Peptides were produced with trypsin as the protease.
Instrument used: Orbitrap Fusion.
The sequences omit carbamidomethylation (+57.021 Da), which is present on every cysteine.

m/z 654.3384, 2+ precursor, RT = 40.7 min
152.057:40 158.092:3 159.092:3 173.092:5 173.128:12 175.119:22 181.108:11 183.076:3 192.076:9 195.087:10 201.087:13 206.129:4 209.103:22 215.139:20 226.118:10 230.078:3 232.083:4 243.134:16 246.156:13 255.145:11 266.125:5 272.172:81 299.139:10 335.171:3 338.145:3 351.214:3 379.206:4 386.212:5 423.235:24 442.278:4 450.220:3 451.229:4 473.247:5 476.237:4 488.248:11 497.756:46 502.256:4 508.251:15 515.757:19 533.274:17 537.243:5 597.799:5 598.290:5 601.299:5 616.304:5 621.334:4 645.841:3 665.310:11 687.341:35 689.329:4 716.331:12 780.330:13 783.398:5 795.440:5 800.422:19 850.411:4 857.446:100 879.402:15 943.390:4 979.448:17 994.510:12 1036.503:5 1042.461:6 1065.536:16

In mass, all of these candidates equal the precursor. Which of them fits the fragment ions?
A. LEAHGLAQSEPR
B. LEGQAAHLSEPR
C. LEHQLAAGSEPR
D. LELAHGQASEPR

A.

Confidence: secure, 99%
Fragment annotation:
175.119 y1 +R
272.172 y2 +P
488.248 y4 +SE
616.304 y5 +Q
687.341 y6 +A
800.422 y7 +L
857.446 y8 +G
994.510 y9 +H
497.756 y9²⁺
1065.536 y10 +A
533.274 y10²⁺
597.799 y11²⁺ +E
243.134 b2 +LE
451.229 b4 +AH
508.251 b5 +G
621.334 b6 +L
1036.503 b10
158.092 y1-NH3
255.145 y2-NH3
598.290 y5-H2O
335.171 y6-H2O²⁺
783.398 y7-NH3
215.139 a2
423.235 a4
173.092 int. EA-CO
181.108 int. AH-CO
183.076 int. EA-H2O
195.087 int. HG
201.087 int. EA
209.103 int. AH
266.125 int. AHG
338.145 int. EAH
379.206 int. AHGL